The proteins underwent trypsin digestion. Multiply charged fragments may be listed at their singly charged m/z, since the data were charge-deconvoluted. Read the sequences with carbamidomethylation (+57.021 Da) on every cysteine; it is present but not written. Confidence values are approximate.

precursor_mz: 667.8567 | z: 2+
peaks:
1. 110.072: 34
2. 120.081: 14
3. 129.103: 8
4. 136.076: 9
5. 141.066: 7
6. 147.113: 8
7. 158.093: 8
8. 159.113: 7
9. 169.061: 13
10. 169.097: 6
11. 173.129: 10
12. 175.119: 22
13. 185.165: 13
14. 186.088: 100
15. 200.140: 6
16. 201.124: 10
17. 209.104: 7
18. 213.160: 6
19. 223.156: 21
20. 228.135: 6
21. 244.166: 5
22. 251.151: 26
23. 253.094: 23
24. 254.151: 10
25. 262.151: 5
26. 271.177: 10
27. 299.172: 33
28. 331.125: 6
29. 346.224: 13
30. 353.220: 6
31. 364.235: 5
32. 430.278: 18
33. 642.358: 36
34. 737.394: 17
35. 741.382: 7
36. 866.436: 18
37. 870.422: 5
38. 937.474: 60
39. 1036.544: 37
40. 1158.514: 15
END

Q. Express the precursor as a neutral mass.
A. In daltons, 1333.699, from (m/z − 1.00728) × 2.

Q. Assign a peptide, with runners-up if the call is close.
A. ANIVAETNFISR
Est. probability: 99%

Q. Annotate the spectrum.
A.
175.119 y(1)
262.151 y(2)
737.394 y(6)
866.436 y(7)
937.474 y(8)
1036.544 y(9)
186.088 b(2)
299.172 b(3)
169.061 b(2)-NH3
158.093 a(2)
271.177 a(3)
173.129 internal IS-CO
185.165 internal IV-CO
200.140 internal NI-CO
201.124 internal IS
213.160 internal IV
228.135 internal NI
120.081 imm F

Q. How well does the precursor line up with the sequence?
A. The deviation from the calculated m/z of 667.8568 is -0.1 ppm.

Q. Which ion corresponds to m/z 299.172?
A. Identity of m/z 299.172: b(3) - the first 3 residues (ANI), charge 1+.

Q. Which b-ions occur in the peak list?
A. b2 and b3.

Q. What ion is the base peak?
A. For m/z 186.088, the assignment is b(2): the first 2 residues (AN), charge 1+.